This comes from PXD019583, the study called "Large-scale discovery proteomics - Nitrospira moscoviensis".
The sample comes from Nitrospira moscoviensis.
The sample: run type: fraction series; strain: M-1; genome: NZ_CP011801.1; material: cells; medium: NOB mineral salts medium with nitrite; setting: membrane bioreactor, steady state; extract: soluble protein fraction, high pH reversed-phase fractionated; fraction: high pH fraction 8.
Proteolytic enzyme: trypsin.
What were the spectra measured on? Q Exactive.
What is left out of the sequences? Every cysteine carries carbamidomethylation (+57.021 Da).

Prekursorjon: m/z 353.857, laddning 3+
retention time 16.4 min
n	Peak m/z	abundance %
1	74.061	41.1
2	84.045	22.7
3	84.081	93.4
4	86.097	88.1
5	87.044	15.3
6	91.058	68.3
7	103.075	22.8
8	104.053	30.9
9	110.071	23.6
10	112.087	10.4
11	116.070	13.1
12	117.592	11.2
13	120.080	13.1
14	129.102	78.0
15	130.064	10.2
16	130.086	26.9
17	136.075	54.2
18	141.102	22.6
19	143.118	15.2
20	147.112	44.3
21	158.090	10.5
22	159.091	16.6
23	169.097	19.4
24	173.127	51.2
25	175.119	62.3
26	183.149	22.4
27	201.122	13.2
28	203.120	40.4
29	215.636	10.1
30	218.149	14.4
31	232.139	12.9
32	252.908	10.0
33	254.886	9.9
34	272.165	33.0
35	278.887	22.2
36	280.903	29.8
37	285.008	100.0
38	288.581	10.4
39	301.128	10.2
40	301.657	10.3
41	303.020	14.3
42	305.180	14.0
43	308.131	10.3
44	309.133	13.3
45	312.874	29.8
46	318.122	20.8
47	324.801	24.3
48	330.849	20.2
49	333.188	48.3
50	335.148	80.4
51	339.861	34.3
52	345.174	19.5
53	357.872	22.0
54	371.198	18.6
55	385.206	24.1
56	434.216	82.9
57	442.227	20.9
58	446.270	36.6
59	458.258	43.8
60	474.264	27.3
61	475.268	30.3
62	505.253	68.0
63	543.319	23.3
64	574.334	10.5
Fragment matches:
y1 +R: 175.119
y2 +C: 335.148
y3 +V: 434.216
y4 +A: 505.253
y5²⁺ +P: 301.657
b3 +TKD: 345.174
b4 +L: 458.258
y1-NH3: 158.090
y2-NH3: 318.122
a1: 74.061
K-NH3 immonium: 84.081
L/I immonium: 86.097
R-NH3 immonium: 112.087
Ranking:
- TKDLPAVCR (99%)
Modified residues: only the fixed ones; Intensity explained: 32%; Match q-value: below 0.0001; Species: Nitrospira moscoviensis